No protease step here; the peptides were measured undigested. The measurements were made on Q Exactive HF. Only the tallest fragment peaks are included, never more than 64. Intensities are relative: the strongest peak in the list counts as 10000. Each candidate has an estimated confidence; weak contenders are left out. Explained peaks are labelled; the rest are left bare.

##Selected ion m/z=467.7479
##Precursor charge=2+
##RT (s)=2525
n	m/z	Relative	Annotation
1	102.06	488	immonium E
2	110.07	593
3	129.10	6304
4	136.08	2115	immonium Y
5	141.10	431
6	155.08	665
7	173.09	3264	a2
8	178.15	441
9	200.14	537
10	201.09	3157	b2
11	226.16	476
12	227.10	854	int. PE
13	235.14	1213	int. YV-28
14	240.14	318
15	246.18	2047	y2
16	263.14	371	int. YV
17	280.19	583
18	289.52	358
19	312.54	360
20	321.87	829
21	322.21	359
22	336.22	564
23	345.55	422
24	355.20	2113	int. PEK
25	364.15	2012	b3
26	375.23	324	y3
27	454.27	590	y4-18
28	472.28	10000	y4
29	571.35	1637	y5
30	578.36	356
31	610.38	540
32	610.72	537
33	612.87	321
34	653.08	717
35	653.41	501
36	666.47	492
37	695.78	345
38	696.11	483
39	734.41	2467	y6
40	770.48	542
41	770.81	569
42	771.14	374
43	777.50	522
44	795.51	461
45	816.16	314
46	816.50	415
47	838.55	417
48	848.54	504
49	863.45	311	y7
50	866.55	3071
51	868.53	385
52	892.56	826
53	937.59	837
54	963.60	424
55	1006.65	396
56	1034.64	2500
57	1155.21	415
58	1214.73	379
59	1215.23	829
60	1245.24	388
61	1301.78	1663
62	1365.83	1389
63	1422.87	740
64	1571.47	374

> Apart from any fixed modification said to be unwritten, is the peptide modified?
Nope.

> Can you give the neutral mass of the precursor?
933.481 Da, calculated as (m/z − 1.00728) × 2.

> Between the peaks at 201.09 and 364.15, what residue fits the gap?
The difference is 163.06, which corresponds to tyrosine (Y), residue mass 163.06.

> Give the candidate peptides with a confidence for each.
AEYVPEKV [0.99]

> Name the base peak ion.
The ion y4 gives the peak at m/z 472.28; it corresponds to the last 4 residues (PEKV), charge 1+.